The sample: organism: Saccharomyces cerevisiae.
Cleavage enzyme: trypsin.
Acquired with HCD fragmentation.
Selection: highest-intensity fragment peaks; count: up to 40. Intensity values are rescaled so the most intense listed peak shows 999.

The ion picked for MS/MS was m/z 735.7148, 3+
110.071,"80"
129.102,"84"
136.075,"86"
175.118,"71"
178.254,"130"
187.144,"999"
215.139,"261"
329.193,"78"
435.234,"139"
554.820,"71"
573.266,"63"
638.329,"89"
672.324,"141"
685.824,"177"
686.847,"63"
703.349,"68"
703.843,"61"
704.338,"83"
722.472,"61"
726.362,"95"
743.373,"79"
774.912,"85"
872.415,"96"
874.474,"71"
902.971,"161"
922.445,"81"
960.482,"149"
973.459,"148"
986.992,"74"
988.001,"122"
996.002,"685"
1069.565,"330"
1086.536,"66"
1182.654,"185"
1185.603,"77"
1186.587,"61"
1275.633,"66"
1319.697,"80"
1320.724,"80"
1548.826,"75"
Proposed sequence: TIADGAQTQHLGEYTFAIIR
Certainty: very likely, 90%
Chemical formula: C98H153N27O31
Calculated mass: 2204.1226 Da
Precursor error: -0.0 ppm
Share of listed intensity explained: 59%
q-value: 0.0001
Measured neutral mass: 2204.123 Da
Ions assigned:
- 187.144: a2
- 996.002: y18++
- 1069.565: y9
- 215.139: b2
- 1182.654: y10
- 902.971: y16++
- 960.482: y17++
- 136.075: immonium Y
- 774.912: y13++
- 110.071: immonium H
- 1319.697: y11
- 1548.826: y13
- 986.992: y18-H2O++
- 175.118: y1